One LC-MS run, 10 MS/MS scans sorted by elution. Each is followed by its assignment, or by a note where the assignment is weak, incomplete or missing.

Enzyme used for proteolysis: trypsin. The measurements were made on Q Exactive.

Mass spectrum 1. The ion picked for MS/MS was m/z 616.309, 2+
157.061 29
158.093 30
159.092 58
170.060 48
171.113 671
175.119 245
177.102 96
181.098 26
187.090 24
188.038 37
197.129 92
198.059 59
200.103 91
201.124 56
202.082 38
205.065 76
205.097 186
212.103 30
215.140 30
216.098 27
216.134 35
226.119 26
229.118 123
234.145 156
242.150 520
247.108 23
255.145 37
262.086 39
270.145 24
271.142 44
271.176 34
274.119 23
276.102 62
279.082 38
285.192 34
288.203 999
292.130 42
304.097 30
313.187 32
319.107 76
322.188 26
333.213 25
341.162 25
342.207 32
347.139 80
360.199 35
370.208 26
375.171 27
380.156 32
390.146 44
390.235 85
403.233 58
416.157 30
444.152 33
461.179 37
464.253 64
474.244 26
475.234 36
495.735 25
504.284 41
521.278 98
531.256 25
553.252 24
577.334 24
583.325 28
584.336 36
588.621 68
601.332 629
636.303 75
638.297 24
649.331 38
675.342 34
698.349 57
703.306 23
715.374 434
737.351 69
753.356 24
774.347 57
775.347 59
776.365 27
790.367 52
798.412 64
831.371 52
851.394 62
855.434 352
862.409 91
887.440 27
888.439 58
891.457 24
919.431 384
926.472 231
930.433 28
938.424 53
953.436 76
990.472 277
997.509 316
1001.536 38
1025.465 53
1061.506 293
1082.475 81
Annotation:
y1: 175.119
y3: 403.233
y4: 504.284
y5: 601.332
y6: 715.374
y7: 862.409
y8: 919.431
y9: 990.472
y9 2+: 495.735
y10: 1061.506
y10 2+: 531.256
b2: 171.113
b3: 242.150
b4: 313.187
b5: 370.208
y1-NH3: 158.093
y5-H2O: 583.325
y6-NH3: 698.349
y7-CH4SO: 798.412
y8-CH4SO: 855.434
y9-CH4SO: 926.472
y10-CH4SO: 997.509
a4: 285.192
internal AAG: 200.103
internal D[+14.0157]V-CO: 201.124
internal GM[+15.9949]: 205.065
internal NP: 212.103
internal D[+14.0157]V: 229.118
internal M[+15.9949]N: 262.086
internal AGM[+15.9949]: 276.102
internal GM[+15.9949]N: 319.107
internal AAGM[+15.9949]: 347.139
internal AGM[+15.9949]N: 390.146
internal GM[+15.9949]NP: 416.157
Rank 1: AVAAGM[+15.9949]NPTD[+14.0157]VR (low)

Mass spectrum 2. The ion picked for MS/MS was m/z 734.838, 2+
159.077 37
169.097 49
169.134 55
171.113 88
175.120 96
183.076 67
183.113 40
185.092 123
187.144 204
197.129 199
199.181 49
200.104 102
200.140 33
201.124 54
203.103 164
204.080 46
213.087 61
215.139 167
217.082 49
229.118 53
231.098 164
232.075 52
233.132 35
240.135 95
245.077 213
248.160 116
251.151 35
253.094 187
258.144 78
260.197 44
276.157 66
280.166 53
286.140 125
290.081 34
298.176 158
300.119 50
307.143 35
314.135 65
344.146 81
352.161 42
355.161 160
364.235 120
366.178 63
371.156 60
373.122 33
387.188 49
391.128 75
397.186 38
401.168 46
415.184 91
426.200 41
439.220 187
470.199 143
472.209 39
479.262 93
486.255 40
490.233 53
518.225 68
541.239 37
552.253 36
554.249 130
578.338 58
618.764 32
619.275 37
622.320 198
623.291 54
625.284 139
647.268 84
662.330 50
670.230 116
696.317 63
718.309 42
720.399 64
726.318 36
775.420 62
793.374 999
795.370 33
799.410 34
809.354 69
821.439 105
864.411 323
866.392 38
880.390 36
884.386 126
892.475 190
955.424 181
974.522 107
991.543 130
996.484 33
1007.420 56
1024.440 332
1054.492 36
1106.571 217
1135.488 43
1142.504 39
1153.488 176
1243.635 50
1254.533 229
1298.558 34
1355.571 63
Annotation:
y5: 470.199
y6: 541.239
y8: 726.318
y10: 884.386
y11: 955.424
y12: 1054.492
y14: 1298.558
b2: 171.113
b3: 286.140
b4: 415.184
y9-H2O: 809.354
a3: 258.144
a4: 387.188
Rank 1: GIDEVAGTNAAHGEAG (fairly high)
PTMs: none; Theoretical neutral mass: 1467.6590 Da

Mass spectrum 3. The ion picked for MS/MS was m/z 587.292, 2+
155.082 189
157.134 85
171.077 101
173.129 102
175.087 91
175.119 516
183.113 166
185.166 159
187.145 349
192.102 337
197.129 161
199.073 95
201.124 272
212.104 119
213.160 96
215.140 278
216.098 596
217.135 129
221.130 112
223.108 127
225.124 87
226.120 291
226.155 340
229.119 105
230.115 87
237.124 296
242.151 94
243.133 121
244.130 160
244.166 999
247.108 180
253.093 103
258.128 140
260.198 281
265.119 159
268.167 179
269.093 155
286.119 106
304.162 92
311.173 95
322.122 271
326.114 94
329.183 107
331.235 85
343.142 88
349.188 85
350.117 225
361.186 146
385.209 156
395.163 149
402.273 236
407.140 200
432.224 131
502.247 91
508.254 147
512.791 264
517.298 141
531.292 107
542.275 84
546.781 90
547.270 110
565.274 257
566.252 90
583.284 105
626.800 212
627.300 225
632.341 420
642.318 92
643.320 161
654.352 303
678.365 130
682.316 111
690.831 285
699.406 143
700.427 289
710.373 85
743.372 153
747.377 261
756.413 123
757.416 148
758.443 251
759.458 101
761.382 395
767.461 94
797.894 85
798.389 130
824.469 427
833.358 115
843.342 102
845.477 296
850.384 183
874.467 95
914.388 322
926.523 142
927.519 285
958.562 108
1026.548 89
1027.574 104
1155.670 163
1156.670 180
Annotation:
y2: 260.198
y3: 331.235
y4: 402.273
y5: 517.298
y6: 654.352
y8: 824.469
y9: 1026.548
b2: 350.117
b3: 407.140
b7: 843.342
b8: 914.388
b2-CH4SO: 286.119
b3-CH4SO: 343.142
b8-CH4SO: 850.384
a2: 322.122
Rank 1: M[+15.9949]W[+15.9949]GLHDAAIK (low)

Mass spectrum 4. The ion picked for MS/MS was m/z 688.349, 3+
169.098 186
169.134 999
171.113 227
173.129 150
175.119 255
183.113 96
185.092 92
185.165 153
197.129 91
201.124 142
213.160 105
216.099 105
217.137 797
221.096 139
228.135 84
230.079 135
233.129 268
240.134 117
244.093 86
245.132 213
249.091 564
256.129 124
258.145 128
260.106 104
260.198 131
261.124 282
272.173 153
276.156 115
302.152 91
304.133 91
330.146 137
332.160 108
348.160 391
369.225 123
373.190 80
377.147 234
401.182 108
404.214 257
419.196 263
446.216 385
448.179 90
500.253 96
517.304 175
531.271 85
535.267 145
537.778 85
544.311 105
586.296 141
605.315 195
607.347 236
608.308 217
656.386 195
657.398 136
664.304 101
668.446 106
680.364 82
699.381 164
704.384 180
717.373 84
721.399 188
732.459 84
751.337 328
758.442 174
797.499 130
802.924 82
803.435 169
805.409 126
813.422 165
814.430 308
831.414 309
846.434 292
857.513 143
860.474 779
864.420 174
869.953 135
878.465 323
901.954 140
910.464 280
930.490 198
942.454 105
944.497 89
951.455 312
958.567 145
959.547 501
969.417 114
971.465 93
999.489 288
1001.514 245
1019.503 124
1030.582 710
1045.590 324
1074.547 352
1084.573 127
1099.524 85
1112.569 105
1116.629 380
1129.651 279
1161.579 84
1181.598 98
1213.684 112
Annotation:
y1: 175.119
y4: 535.267
y5: 664.304
y6: 751.337
y7: 864.420
y8: 951.455
b5: 586.296
b6: 699.381
b7: 813.422
b8: 942.454
b9: 999.489
b9 2+: 500.253
b10: 1112.569
y3-H2O: 446.216
b11-H2O: 1181.598
a10: 1084.573
Rank 1: RVENSLNEGLSLSEAW[+15.9949]SR (low)

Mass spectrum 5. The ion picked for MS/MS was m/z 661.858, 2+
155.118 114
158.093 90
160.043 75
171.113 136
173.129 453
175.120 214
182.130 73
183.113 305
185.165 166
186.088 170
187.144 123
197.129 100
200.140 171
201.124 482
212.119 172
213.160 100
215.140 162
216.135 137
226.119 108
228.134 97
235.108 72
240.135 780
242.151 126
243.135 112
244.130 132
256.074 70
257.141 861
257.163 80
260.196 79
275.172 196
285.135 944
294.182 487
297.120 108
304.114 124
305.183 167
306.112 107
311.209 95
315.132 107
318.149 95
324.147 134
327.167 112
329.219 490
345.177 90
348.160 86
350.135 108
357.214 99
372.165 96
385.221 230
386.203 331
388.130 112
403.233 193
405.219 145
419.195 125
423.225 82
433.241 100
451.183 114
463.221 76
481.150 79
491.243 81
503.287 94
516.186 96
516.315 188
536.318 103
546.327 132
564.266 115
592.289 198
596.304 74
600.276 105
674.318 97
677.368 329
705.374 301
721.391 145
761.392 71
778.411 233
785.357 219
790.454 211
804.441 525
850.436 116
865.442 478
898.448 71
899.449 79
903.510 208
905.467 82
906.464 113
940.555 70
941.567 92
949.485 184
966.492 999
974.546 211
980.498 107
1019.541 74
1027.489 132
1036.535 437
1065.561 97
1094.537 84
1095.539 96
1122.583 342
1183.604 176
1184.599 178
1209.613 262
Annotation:
y1: 175.120
y4: 491.243
y5: 592.289
y6: 705.374
y7: 804.441
y8: 903.510
y9: 974.546
b2: 201.124
b3: 348.160
b4: 419.195
y1-NH3: 158.093
y11-NH3 2+: 596.304
b2-H2O: 183.113
a2: 173.129
Rank 1: LSM[+15.9949]AVVLTAMNR as its M+1 isotope (high)
PTMs: oxidation on M3; Theoretical neutral mass: 1320.6894 Da

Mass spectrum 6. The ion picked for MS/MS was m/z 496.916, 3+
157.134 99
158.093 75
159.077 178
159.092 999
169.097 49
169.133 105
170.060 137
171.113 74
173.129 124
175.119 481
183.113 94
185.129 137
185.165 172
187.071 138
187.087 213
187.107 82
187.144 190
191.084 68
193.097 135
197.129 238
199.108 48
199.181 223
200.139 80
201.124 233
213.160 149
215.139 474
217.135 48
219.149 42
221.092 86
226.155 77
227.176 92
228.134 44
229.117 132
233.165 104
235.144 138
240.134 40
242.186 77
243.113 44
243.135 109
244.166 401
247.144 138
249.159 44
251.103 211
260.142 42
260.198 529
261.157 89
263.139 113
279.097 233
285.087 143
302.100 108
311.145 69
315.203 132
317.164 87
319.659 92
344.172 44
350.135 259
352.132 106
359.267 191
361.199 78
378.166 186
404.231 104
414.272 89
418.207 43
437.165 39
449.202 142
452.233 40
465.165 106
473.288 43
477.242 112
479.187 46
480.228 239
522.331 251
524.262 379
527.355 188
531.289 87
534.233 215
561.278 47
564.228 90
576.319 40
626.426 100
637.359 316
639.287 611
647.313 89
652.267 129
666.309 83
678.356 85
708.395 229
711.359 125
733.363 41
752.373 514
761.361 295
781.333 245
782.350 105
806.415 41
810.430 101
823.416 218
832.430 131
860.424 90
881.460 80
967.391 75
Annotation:
y2: 260.198
y3: 359.267
y4: 522.331
y5: 637.359
y6: 708.395
y7: 823.416
b2: 260.142
b3: 317.164
b4: 480.228
b5: 666.309
b6: 781.333
b8: 967.391
y2-H2O: 242.186
b2-NH3: 243.113
a4: 452.233
internal DAD: 302.100
internal ADY: 350.135
internal MGY: 352.132
internal DYV: 378.166
internal ADYV: 449.202
internal DADY: 465.165
immonium W: 159.092
Rank 1: KMGYWDADYVIK (high)
PTMs: none; Theoretical neutral mass: 1487.7119 Da

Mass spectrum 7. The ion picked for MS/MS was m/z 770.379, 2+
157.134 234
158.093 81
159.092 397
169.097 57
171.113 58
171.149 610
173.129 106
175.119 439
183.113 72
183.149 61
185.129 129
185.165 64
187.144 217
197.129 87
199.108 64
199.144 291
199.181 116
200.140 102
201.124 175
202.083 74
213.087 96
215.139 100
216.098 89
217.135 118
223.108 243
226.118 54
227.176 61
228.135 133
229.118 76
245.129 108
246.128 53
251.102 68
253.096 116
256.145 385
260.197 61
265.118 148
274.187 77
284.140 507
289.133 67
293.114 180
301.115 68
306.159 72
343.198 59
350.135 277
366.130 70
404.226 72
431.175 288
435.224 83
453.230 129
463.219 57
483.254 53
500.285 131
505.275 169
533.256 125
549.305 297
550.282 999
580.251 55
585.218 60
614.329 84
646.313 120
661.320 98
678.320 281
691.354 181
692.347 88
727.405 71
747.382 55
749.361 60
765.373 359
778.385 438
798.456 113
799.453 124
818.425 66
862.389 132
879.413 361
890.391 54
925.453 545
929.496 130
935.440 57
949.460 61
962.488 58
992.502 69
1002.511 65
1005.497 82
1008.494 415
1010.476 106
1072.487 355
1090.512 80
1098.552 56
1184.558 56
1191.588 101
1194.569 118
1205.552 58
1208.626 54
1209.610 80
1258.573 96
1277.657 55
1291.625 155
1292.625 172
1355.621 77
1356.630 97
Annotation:
y1: 175.119
y3: 404.226
y4: 505.275
y6: 778.385
y7: 925.453
y8: 1072.487
y9: 1258.573
y10: 1355.621
y10 2+: 678.320
b2: 185.129
y1-NH3: 158.093
y8-CH4SO: 1008.494
y9-CH4SO: 1194.569
y10-CH4SO: 1291.625
y10-CH4SO 2+: 646.313
a2: 157.134
internal PWM[+15.9949]: 431.175
immonium W: 159.092
y10-CH4SO isotope: 1292.625
y10 isotope: 1356.630
Rank 1: AIPWM[+15.9949]FAW[+15.9949]TQTR (very low)

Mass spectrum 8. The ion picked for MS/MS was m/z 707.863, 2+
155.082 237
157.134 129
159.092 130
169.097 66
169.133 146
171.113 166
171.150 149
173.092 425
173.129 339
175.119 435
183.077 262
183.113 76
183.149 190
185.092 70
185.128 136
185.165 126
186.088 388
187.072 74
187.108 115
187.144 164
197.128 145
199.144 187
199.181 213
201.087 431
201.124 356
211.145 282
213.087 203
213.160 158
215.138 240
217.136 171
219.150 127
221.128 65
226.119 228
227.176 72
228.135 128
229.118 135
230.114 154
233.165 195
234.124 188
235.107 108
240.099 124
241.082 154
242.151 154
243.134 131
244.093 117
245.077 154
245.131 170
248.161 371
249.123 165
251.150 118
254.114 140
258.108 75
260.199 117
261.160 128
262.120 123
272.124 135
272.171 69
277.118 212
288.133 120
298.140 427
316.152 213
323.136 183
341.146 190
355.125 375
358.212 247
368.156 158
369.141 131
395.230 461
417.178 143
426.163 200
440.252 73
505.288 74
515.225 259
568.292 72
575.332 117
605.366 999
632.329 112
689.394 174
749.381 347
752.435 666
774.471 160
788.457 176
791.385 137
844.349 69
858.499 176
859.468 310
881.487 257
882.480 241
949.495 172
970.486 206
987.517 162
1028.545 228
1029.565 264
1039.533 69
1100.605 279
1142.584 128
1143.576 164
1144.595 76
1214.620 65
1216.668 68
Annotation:
y2: 248.161
y3: 395.230
y5: 605.366
y6: 752.435
y8: 1028.545
y9: 1142.584
b2: 201.087
b3: 272.124
b2-H2O: 183.077
b3-H2O: 254.114
b4-H2O: 368.156
b4-NH3: 369.141
b5-H2O: 515.225
a2: 173.092
internal FPI: 358.212
Rank 1: EAANFEFPIFTK as its M+1 isotope (low); or EAANFEFPLFTK as its M+1 isotope (low)
These differ only by I and L, which have the same mass.

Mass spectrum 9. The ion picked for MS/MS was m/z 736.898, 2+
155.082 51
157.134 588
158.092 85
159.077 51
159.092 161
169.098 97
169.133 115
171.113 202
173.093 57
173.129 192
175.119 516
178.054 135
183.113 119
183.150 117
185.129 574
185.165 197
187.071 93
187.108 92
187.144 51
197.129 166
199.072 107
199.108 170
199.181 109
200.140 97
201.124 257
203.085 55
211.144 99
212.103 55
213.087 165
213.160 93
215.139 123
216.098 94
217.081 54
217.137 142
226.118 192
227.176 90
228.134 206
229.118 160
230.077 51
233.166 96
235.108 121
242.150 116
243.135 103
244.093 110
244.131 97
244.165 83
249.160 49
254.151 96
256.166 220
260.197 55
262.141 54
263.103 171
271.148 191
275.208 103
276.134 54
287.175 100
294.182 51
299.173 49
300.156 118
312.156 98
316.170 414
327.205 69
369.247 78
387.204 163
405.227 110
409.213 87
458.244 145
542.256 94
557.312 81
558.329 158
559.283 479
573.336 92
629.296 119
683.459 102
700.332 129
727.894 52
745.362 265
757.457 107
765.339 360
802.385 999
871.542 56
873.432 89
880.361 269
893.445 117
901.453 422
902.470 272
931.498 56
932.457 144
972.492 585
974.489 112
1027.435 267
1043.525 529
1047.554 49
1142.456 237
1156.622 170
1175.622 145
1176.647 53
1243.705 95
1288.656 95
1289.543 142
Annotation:
y1: 175.119
y8: 745.362
y10: 972.492
y12: 1156.622
b2: 185.129
b3: 316.170
y1-NH3: 158.092
a2: 157.134
internal AGD: 244.093
internal AMLA: 387.204
Rank 1: LAMLARAAGDAGAQR as its M+1 isotope (very low)

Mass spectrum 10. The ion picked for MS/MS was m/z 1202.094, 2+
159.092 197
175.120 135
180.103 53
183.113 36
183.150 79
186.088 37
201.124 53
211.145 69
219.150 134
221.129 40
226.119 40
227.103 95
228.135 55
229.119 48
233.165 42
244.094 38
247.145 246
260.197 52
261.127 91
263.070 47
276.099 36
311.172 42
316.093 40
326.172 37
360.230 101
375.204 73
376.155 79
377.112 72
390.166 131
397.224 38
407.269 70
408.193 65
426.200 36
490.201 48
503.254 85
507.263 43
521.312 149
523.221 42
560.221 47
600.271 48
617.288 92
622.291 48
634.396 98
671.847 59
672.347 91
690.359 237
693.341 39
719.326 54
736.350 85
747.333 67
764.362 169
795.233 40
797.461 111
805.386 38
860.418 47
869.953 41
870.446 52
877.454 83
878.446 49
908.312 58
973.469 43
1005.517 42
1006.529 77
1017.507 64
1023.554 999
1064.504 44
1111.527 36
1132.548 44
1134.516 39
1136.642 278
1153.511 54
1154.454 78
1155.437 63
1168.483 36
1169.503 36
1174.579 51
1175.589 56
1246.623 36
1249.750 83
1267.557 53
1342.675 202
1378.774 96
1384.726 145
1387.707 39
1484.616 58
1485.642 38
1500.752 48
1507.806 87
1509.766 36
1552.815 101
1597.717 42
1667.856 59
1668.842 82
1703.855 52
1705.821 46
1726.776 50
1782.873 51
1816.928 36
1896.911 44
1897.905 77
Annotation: no assignments
Rank 1: unidentified